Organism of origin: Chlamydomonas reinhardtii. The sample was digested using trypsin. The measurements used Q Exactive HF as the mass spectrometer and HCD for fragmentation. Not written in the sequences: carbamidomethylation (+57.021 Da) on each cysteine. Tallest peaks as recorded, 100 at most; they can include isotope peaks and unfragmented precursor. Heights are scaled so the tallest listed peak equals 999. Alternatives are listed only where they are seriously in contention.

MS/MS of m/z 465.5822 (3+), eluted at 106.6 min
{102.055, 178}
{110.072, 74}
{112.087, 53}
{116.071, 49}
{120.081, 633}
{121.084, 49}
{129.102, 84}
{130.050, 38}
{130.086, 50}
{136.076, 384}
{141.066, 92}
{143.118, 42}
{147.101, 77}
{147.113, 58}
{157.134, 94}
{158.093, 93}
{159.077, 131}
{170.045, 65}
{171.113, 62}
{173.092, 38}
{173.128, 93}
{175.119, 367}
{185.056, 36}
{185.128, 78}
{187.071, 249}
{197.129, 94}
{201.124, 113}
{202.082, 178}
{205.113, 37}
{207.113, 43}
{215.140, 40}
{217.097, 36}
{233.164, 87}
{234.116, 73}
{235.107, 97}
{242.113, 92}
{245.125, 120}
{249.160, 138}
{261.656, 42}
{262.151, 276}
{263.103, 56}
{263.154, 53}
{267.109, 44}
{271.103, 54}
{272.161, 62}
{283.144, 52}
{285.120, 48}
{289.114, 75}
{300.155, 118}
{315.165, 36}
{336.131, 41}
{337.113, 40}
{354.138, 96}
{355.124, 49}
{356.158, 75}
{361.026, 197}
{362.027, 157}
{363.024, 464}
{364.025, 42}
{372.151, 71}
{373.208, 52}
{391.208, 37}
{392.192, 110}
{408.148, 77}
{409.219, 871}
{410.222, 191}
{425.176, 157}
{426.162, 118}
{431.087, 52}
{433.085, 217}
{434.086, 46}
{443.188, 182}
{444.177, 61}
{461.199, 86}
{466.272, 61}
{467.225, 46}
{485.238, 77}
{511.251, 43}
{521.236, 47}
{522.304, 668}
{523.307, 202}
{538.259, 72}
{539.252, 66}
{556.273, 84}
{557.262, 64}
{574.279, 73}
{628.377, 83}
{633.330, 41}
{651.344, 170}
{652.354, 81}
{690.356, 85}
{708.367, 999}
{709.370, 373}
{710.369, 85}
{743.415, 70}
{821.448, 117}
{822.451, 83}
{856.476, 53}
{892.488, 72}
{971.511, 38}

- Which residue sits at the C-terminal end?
  Arginine, symbol R.

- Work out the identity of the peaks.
  175.119	y1
262.151	y2
409.219	y3
205.113	y3++
522.304	y4
261.656	y4++
651.344	y5
708.367	y6
821.448	y7
892.488	y8
201.124	b2
315.165	b3
574.279	b6
158.093	y1-NH3
245.125	y2-NH3
391.208	y3-H2O
392.192	y3-NH3
633.330	y5-H2O
690.356	y6-H2O
485.238	b5-H2O
556.273	b6-H2O
557.262	b6-NH3
173.128	a2
143.118	int IG-CO
157.134	int AI-CO
159.077	int GE-CO
171.113	int IG
173.092	int TA
185.128	int AI
187.071	int GE
202.082	int SN
207.113	int FS-CO
217.097	int FS-H2O
235.107	int FS
271.103	int SNS-H2O
289.114	int SNS
300.155	int IGE
373.208	int STAI
102.055	imm(E)
112.087	imm(R-NH3)
120.081	imm(F)
121.084	imm(F) M+1
263.154	y2 M+1
410.222	y3 M+1
523.307	y4 M+1
709.370	y6 M+1
710.369	y6 M+2
822.451	y7 M+1

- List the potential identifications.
  ISNSTAIGEIFSR
P(correct): 0.99
Other possibilities: -

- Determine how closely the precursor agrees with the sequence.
  Computed m/z 465.5807, giving +3.3 ppm error.